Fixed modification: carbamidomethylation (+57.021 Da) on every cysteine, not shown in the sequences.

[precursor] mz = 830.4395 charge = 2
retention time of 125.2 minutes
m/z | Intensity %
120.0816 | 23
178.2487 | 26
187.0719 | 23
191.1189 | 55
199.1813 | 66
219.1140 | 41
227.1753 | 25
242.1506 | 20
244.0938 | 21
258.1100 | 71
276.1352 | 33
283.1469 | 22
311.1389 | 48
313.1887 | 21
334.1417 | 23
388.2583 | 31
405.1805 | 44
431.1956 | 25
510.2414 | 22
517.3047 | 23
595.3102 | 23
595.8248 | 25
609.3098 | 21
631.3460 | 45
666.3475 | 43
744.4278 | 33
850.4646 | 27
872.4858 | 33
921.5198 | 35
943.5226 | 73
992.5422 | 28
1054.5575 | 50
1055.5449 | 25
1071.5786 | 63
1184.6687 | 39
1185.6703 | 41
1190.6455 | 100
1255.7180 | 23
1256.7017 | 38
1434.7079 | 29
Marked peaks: 388.26 y3+ +LQK | 517.30 y4+ +E | 631.35 y5+ +N | 744.43 y6+ +L | 872.49 y7+ +Q | 943.52 y8+ +A | 1071.58 y9+ +Q | 1184.67 y10+ +L | 1255.72 y11+ +A | 219.11 b2+ +AF | 276.14 b3+ +G | 405.18 b4+ +E | 1054.56 y9-NH3+ | 191.12 a2+ | 187.07 internal-GE | 242.15 internal-LQ | 244.09 internal-NE | 258.11 internal-GEA | 313.19 internal-ALQ | 334.14 internal-FGE | 120.08 Imm-F | 1185.67 y10+ M+1
Match: AFGEALQAQLNELQK [0.99]
Mods: none
Chemical formula: C73H118N20O24
Calculated mass: 1658.8628 Da
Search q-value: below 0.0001
Protein match: Vacuolar protein sorting-associated protein 13 (vps-13a, Q94010)
Residues: 969-983
Protein's organism: Caenorhabditis elegans
Observed mass: 1658.864 Da
Residues the ladder does not order: A1-F2, L13-K15

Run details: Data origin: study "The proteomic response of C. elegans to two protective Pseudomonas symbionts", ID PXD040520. The sample under study is from Caenorhabditis elegans. Sample details: material: whole body; genotype: wild type; treatment: Pseudomonas lurida MYb11; time: 12 h post L4 (young adult); medium: peptone-free medium plates. Protein digestion was performed with trypsin. Measured on Orbitrap Fusion Lumos (HCD).